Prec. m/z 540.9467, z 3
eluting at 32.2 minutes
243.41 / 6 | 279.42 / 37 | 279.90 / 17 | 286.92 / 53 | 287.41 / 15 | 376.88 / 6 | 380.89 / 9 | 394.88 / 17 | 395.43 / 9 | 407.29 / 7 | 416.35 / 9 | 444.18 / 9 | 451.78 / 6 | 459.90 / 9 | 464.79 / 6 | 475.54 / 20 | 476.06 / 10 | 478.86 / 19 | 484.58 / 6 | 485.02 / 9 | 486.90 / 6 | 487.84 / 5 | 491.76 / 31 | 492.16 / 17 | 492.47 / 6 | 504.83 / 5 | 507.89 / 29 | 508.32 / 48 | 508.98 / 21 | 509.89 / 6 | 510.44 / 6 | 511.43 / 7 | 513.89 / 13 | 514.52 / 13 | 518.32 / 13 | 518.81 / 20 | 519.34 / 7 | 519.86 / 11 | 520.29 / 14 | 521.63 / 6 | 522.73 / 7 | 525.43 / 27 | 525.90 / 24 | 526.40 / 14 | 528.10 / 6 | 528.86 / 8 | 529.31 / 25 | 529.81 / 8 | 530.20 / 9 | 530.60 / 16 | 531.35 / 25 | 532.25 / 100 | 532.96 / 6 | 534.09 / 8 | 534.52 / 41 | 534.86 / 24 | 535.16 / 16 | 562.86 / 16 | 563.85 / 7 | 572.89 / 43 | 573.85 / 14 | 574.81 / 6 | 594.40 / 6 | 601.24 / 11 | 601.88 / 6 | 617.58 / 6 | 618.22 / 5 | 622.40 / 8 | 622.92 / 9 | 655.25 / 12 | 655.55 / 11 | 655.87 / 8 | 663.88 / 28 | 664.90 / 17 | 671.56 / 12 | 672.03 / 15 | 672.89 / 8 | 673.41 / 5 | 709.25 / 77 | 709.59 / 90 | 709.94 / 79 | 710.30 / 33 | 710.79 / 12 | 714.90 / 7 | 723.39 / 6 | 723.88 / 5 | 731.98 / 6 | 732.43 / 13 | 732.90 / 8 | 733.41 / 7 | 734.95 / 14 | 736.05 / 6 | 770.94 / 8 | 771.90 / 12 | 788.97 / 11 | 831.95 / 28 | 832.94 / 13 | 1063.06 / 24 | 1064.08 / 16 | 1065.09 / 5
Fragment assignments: 279.42 (b3++) | 376.88 (y3) | 394.88 (b6++) | 416.35 (y7++) | 459.90 (y8++) | 478.86 (b8++) | 532.25 (y10++) | 534.52 (precursor-H2O+++) | 562.86 (y4) | 563.85 (y4 iso1) | 618.22 (y12++) | 663.88 (y5) | 734.95 (y6) | 736.05 (y6 iso1) | 788.97 (b6) | 831.95 (y7) | 832.94 (y7 iso1) | 1063.06 (y10) | 1064.08 (y10 iso1)
Top candidate: [TMT6plex]-RGDSGSPATWTTR
Estimated confidence: 95%
Lower-ranked matches: none
Calculated monoisotopic mass: 1619.8219 Da
Share of listed intensity explained: 25%
Bonds covered: 8 of 12
Source protein: Collagen alpha-3(IV) chain (COL4A3, Q01955)
Position in protein: 1432-1444

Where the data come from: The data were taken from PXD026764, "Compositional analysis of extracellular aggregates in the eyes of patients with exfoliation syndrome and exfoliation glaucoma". Species sampled: Homo sapiens. Conditions of this sample: material: lens capsule; fraction: 21% acetonitrile elution step. Cleaved with trypsin. Acquisition details: instrument Orbitrap Fusion, fragmentation CID. Low-resolution MS/MS; allow 0.5 m/z on fragment masses.